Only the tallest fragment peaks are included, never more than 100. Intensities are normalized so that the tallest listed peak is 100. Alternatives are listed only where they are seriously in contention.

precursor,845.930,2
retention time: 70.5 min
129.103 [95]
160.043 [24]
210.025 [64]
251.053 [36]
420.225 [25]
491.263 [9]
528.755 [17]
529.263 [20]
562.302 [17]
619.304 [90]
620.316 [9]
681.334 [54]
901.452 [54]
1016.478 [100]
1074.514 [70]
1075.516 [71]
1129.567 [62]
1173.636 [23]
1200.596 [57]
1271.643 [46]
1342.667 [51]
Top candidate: GYKAAALN(+0.98)GDIAQNQR
Probability: 90%
Modified residues: deamidation on N8
Calculated mass: 1689.8434 Da
From protein: ATP-dependent RNA helicase DeaD (deaD, Q88LR1)
Order not shown by the fragments: G1-K3, G9-R16
Annotated peaks: {"b4": 420.23, "b5": 491.26, "b11-H2O(2+)": 529.26, "b6": 562.30, "y8": 901.45, "y9": 1016.48, "y10": 1129.57, "y11": 1200.60, "y12": 1271.64, "y13": 1342.67}

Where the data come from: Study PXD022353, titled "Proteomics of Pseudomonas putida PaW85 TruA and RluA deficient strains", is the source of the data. Species of origin: Pseudomonas putida KT2440. Peptides were produced with trypsin as the protease. The spectra were recorded on LTQ Orbitrap XL.